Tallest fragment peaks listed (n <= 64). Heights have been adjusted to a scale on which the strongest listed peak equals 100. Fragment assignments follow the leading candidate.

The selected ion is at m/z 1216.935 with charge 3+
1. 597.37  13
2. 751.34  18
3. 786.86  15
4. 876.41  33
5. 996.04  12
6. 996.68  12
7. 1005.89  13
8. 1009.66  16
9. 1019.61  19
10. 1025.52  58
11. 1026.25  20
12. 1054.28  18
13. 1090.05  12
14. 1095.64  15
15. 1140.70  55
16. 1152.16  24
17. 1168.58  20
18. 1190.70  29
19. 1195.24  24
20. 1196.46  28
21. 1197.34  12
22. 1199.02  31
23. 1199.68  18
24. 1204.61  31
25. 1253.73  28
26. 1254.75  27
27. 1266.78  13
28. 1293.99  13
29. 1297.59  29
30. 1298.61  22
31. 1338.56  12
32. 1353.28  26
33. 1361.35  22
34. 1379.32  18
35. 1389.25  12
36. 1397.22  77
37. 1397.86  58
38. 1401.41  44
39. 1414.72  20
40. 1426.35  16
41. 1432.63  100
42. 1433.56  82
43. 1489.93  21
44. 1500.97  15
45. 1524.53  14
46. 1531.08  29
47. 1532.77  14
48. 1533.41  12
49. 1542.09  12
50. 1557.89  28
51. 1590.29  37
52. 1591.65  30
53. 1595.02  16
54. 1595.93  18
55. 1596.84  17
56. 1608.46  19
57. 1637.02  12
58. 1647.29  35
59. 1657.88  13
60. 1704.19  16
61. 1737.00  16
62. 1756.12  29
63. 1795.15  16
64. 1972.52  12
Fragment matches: 1026.25 y8 | 1297.59 y11 | 1595.02 y14 | 996.68 y17++ | 1054.28 y18++ | 1253.73 y22++ | 1361.35 y24++ | 1432.63 y26++ | 1532.77 y28++ | 1590.29 y29++ | 1657.88 b17 | 1195.24 y21-H2O++ | 1298.61 y11 iso1 | 1595.93 y14 iso1
Proposed peptide: DGANIDSIAAQSVQTADLQRPTVAISM(+15.99)NNTDFLR
Conf.: probable, 90%
Could also be: -
Formula: C152H250N46O56S | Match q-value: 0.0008 | Residues whose order the peaks leave open: D1-I5, S7-I8, Q11-S12, V13-A16, L18-R20, P21-V23, A24-S26, M27-R34

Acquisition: Species in the dataset: Bathymodiolus thermophilus and Bathymodiolus azoricus. Recorded for this sample: material: gill tissue. Protein digestion was performed with trypsin. MS2 resolution: low (0.5 m/z tolerance).